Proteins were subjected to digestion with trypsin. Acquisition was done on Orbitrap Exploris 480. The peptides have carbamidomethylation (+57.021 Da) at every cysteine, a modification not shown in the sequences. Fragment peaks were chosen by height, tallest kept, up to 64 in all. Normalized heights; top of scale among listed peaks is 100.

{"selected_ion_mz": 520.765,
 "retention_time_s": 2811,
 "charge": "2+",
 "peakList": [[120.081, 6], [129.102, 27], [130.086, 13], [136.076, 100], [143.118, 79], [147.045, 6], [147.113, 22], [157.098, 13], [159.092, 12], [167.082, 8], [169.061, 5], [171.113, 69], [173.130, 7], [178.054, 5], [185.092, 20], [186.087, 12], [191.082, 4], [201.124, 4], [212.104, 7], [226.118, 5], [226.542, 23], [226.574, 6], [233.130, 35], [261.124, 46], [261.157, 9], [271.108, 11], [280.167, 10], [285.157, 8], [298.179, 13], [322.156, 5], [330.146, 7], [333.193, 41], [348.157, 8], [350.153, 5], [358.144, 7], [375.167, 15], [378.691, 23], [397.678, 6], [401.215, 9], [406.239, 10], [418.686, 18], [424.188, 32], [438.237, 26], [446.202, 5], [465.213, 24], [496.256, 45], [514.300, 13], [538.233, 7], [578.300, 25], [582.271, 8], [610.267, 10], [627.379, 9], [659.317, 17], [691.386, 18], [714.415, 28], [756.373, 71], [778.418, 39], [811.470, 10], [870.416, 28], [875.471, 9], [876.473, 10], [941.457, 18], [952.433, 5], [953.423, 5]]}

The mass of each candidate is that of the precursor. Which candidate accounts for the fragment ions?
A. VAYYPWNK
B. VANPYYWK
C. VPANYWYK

The answer is VANPYYWK, option B.

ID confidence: 99%
Fragment assignments:
136.076 → Y immonium
143.118 → a2
756.373 → y5
171.113 → b2
261.124 → internal PY
496.256 → y3
333.193 → y2
233.130 → internal PY-28
424.188 → internal PYY
870.416 → y6
129.102 → y1-18
378.691 → y5^2
147.113 → y1
941.457 → y7
659.317 → y4
375.167 → internal NPY
130.086 → y1-17
186.087 → internal AN
159.092 → W immonium
610.267 → internal PYYW
285.157 → b3
538.233 → internal NPYY
212.104 → internal NP
322.156 → internal YW-28
350.153 → internal YW
446.202 → internal ANPY